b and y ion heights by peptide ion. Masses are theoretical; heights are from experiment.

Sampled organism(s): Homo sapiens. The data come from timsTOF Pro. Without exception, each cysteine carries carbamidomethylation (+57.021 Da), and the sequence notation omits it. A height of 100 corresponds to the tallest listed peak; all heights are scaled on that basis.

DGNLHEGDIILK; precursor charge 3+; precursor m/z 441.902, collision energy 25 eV
260.1969	100	y2+
287.0986	67	b3+
373.2809	65	y3+
419.6699	41	b8++
462.7611	53	y8++
476.2120	33	b9++
486.3650	38	y4+
519.3031	35	y9++
537.2416	27	b5+
576.3246	57	y10++
601.3920	39	y5+
604.8353	45	y11++
666.2842	45	b6+
723.3057	40	b7+
787.4560	19	y7+
838.3326	61	b8+
924.5149	43	y8+
951.4166	54	b9+

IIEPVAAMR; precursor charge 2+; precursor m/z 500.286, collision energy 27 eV
227.1754	28	b2+
306.1594	30	y2+
356.2180	27	b3+
377.1966	92	y3+
448.2337	41	y4+
547.3021	46	y5+
644.3549	100	y6+
773.3975	76	y7+
886.4815	21	y8+

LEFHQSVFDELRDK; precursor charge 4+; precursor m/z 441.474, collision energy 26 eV
266.1661	55	y4++
388.2009	36	y6++
418.2408	68	y3+
461.7351	40	y7++
531.3250	31	y4+
554.7853	72	y9++
655.3198	41	b5+
660.3675	100	y5+
687.3441	20	y11++
742.3519	26	b6+
775.3945	69	y6+
922.4629	38	y7+
1021.5313	23	y8+
1108.5634	23	y9+

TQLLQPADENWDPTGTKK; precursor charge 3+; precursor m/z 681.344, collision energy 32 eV
230.1135	43	b2+
275.2078	44	y2+
316.1923	44	y6++
343.1976	46	b3+
433.2769	18	y4+
456.2816	40	b4+
466.7455	36	y8++
523.7669	29	y9++
534.3246	67	y5+
584.3402	40	b5+
588.2882	49	y10++
631.3774	100	y6+
645.8017	34	y11++
681.3203	31	y12++
729.8466	78	y13++
746.4043	36	y7+
793.8759	26	y14++
850.4179	45	y15++
867.4570	13	b8+
906.9600	43	y16++
932.4836	26	y8+
996.4996	17	b9+
1046.5265	24	y9+
1175.5691	24	y10+
1290.5961	4	y11+
1458.6859	17	y13+